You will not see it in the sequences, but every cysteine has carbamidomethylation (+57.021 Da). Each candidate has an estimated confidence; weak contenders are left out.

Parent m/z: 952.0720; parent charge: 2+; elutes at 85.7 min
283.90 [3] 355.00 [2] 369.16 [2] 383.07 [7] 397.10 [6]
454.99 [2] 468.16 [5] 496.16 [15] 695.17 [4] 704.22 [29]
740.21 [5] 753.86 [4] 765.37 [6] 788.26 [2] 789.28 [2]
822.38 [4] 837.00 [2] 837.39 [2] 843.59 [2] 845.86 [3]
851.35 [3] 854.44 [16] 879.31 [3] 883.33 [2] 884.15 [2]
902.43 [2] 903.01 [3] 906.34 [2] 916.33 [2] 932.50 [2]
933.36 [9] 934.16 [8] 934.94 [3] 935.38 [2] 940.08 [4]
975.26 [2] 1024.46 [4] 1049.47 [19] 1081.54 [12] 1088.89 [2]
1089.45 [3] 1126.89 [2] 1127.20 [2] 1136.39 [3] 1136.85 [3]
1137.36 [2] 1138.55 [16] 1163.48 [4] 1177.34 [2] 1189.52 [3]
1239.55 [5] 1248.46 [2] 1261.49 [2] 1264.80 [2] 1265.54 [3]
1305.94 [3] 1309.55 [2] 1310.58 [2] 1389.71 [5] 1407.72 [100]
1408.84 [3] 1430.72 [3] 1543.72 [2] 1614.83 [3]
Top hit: IVIAVPATGGAVNPAVLAAAK
Confidence: 99%
Molecular formula: C87H151N23O24; Precursor mass error: -0.4 ppm; Explained intensity: 76%; Cleavages seen: 13 of 20; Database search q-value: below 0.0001; Neutral mass: 1902.129 Da; Residues whose order the peaks leave open: I1-V2, I3-A4, A11-V12, P14-V16, A19-K21
Fragment annotation: 740.21 y8, 854.44 y9, 1024.46 y11, 1081.54 y12, 1138.55 y13, 1239.55 y14, 1310.58 y15, 1407.72 y16, 704.22 y16^2, 753.86 y17^2, 845.86 y19^2, 397.10 b4, 496.16 b5, 765.37 b8, 822.38 b9, 879.31 b10, 1049.47 b12, 1163.48 b13, 1430.72 b16, 1543.72 b17, 1614.83 b18, 1389.71 y16-H2O, 932.50 b11-H2O, 933.36 b11-NH3, 369.16 a4, 468.16 a5, 851.35 a10, 1408.84 y16 M+1

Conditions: The analysed material came from Rhizobium cf. leguminosarum. Sample details: material: whole cell lysate; treatment: sulfoquinovose. The proteins underwent trypsin digestion. The instrument was LTQ Orbitrap Elite, and the fragmentation method was CID. Fragment tolerance: 0.5 m/z.